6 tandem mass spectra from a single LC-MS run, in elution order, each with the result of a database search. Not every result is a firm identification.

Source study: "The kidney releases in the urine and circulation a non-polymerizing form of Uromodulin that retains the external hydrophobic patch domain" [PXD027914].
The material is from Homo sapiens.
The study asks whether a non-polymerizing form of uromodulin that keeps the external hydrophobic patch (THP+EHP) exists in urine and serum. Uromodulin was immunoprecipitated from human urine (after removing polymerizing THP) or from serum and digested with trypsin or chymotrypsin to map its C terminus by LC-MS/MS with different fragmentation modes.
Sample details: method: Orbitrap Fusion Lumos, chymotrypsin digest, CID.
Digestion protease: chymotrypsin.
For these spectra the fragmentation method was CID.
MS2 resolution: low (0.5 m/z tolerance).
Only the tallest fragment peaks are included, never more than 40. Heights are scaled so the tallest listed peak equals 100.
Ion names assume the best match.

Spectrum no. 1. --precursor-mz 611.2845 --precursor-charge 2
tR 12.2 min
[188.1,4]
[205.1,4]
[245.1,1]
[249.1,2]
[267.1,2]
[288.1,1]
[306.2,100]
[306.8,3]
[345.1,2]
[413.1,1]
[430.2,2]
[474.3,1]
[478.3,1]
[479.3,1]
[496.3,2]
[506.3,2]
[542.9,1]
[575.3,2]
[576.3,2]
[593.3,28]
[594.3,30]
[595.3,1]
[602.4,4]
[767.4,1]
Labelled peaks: none
Top hit: no peptide assigned
Observed mass: 1220.554 Da

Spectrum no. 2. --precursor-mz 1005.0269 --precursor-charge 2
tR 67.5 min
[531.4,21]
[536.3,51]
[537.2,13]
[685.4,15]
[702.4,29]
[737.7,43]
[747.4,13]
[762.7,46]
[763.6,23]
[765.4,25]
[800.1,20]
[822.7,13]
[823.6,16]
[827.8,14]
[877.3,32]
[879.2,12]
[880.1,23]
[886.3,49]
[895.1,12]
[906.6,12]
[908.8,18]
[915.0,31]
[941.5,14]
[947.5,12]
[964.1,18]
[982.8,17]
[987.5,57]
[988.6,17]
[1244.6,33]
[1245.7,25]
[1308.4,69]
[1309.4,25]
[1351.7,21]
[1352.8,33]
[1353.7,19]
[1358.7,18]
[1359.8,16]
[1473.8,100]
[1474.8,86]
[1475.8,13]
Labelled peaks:
m/z 536.3: y5
m/z 537.2: y5 isotope
m/z 747.4: b7-H2O
m/z 765.4: b7
m/z 886.3: b17++
m/z 915.0: b18++
m/z 1244.6: y12
m/z 1245.7: y12 isotope
m/z 1358.7: b13
m/z 1359.8: b13 isotope
m/z 1473.8: b14
m/z 1474.8: b14 isotope
Top hit: ITENLGHPRGIAVDPTVGY
Conf.: highly likely
Modified residues: none | Precursor error: +0.7 ppm | Bonds covered: 5 of 18 | Protein: Low-density lipoprotein receptor-related protein 2 (LRP2, P98164) | Position in protein: 505-523 | Observed mass: 2008.039 Da

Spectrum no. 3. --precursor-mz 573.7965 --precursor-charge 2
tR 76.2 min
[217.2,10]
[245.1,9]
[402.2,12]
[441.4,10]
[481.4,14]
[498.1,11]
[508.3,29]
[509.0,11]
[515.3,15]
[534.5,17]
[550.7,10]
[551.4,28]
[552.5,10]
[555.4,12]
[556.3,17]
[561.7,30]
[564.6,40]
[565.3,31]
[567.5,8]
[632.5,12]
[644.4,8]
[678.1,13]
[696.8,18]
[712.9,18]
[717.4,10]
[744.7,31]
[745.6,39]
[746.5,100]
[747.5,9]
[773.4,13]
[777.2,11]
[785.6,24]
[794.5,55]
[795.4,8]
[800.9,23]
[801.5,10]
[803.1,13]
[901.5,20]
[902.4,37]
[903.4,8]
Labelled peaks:
m/z 217.2: a2
m/z 245.1: b2
m/z 402.2: y3
m/z 508.3: y8++ or b8++
m/z 515.3: y4
m/z 564.6: parent-H2O++
m/z 644.4: y5
m/z 717.4: a6
m/z 773.4: y6
m/z 901.5: b7
m/z 902.4: y7
m/z 903.4: y7 isotope
Top hit: MLEEELRNL
Conf.: almost certain
Modified residues: none | Precursor error: +3.0 ppm | Bonds covered: 6 of 8 | Protein: Desmoplakin (DSP, P15924) | Position in protein: 1719-1727 | Observed mass: 1145.578 Da

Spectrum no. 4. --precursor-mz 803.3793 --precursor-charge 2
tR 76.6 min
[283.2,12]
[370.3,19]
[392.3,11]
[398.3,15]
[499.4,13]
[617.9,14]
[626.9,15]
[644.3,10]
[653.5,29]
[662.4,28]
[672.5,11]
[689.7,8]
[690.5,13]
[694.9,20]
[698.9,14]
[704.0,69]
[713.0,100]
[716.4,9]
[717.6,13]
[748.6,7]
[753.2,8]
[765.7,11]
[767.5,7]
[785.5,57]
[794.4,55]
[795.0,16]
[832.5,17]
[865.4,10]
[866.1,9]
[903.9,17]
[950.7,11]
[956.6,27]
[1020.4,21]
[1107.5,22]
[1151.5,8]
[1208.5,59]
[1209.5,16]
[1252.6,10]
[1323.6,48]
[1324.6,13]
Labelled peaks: none
Top hit: no confident match
Observed mass: 1604.744 Da

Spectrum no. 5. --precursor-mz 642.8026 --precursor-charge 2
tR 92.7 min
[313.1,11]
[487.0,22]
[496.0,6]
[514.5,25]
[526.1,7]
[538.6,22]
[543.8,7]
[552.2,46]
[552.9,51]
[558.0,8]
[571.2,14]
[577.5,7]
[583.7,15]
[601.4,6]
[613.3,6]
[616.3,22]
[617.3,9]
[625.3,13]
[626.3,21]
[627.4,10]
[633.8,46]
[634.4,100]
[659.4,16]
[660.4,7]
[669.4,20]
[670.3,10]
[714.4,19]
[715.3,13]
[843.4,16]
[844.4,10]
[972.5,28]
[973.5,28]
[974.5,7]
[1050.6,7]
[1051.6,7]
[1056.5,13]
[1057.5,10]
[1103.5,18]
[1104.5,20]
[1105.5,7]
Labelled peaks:
m/z 313.1: y2
m/z 552.2: b9++
m/z 571.2: y4
m/z 601.4: b5
m/z 633.8: parent-H2O++
m/z 714.4: b6
m/z 843.4: b7
m/z 844.4: b7 isotope
m/z 972.5: b8
m/z 1103.5: b9
Top hit: ALREMIEEMY
Conf.: highly likely
Modified residues: none | Precursor error: +1.3 ppm | Bonds covered: 5 of 9 | Protein: Lysosomal phospholipase A and acyltransferase (PLA2G15, Q8NCC3) | Position in protein: 176-185 | Observed mass: 1283.591 Da

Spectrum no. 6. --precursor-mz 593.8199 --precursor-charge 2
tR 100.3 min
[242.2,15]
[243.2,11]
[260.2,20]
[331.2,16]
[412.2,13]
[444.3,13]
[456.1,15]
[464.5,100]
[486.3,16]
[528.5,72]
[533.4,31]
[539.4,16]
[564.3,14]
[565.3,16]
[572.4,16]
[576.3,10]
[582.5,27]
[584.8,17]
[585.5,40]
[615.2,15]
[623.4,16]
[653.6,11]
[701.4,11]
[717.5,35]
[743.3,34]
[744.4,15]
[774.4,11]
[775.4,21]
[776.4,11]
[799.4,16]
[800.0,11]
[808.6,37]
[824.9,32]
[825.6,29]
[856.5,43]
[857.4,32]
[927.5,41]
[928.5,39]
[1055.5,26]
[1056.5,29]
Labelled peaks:
m/z 242.2: y2-H2O
m/z 260.2: y2
m/z 331.2: y3
m/z 444.3: y4
m/z 486.3: b5
m/z 572.4: y5
m/z 584.8: parent-H2O++
m/z 615.2: b6
m/z 701.4: y6
m/z 743.3: b7
m/z 744.4: b7 isotope
m/z 856.5: b8
m/z 927.5: b9
m/z 1055.5: b10
m/z 1056.5: y10-NH3
Top hit: IGSVEEQLAQL
Conf.: almost certain
Modified residues: none | Precursor error: +1.0 ppm | Bonds covered: 6 of 10 | Observed mass: 1185.625 Da